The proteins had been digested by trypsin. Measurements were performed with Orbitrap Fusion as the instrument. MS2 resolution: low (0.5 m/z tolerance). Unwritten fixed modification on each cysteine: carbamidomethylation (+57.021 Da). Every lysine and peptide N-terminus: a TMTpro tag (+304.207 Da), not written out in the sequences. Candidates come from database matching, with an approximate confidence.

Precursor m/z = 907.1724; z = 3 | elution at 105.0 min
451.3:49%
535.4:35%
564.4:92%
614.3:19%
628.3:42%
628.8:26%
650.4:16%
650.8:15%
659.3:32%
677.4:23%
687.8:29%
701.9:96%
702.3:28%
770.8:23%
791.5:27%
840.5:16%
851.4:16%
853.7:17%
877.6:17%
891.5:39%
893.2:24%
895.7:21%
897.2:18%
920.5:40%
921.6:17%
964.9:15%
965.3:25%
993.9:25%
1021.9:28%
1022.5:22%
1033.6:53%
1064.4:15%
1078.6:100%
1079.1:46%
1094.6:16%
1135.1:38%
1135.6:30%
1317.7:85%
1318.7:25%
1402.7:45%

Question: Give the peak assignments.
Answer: 451.3 = y1 +K, 564.4 = y2 +L, 677.4 = y3 +I, 791.5 = y4 +N, 920.5 = y5 +E, 1317.7 = y9, 659.3 = y9++, 628.3 = b8++, 1402.7 = b9 +F, 701.9 = b9++, 851.4 = b12++ +PNS, 965.3 = b14++ +VE, 1021.9 = b15++ +N, 1078.6 = b16++ +I, 1135.1 = b17++ +L, 650.4 = y9-H2O++, 891.5 = b13-H2O++, 535.4 = b7++ or b2, 921.6 = y5 13C, 1318.7 = y9 13C

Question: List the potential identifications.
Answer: TEHLGLNWFPNSVENILK
Est. probability: 0.99
Not ruled out: -

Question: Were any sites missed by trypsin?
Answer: Zero.

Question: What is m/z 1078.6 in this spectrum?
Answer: The peak at m/z 1078.6 is assigned to b16++, which represents the first 16 residues (TEHLGLNWFPNSVENI), charge 2+.

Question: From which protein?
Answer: Proteasome activator complex subunit 4 (PSME4, H9ET09), residues 157 to 174; it is shared, with other genes numbering 1.

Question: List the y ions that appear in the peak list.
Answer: y1, y2, y3, y4, y5 and y9.